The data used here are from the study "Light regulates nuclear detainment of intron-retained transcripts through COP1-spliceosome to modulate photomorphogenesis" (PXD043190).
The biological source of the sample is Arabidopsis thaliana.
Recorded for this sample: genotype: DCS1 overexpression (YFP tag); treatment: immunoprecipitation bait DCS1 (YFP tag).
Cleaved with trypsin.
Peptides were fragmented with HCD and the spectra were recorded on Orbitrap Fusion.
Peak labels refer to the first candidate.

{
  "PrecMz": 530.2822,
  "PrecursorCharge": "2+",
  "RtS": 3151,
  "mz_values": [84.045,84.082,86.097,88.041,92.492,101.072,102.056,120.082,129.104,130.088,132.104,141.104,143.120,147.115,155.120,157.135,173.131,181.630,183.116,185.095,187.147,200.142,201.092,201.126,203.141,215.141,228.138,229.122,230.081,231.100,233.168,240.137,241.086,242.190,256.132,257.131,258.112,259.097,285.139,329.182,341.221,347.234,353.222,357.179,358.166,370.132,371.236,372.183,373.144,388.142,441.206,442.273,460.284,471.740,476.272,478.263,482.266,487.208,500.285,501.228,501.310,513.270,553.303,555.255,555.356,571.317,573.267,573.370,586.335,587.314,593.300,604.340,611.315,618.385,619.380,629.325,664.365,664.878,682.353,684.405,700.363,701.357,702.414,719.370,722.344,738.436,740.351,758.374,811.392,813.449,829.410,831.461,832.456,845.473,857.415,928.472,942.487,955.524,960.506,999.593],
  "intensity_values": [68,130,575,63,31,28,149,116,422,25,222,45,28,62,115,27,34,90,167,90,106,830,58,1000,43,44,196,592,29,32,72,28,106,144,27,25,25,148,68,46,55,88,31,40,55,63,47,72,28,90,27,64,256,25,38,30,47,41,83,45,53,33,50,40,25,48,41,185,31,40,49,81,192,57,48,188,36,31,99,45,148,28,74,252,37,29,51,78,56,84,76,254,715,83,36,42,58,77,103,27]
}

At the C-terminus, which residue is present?
The residue is leucine or isoleucine (L/I).

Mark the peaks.
y1 +L (132.10); y2 +A (203.14); y4 +KE (460.28); y5 +L (573.37); y6 +E (702.41); y7 +E (831.46); y8 +E (960.51); b2 +VE (229.12); b3 +E (358.17); b4 +E (487.21); b8 (928.47); y4-H2O (442.27); y5-H2O (555.36); y6-H2O (684.41); y7-H2O (813.45); y8-H2O (942.49); a2 (201.13); int. ELK-H2O (353.22); int. EEE-H2O (370.13); int. ELK (371.24); int. EEL (372.18); int. EEE (388.14); int. EEEL (501.23); imm(E-H2O) (84.05); imm(K-NH3) (84.08); imm(L/I) (86.10); imm(E) (102.06)

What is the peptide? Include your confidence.
VEEELKEAL
Reliability: high, 99%
Competing matches: none

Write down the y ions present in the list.
y1, y2, y4, y5, y6, y7 and y8.

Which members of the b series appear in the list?
b2, b3, b4 and b8.

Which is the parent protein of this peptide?
AT4g32260/F10M6_100 (PDE334, Q42139), residues 179 to 187; the same sequence is also encoded elsewhere (other genes: 1).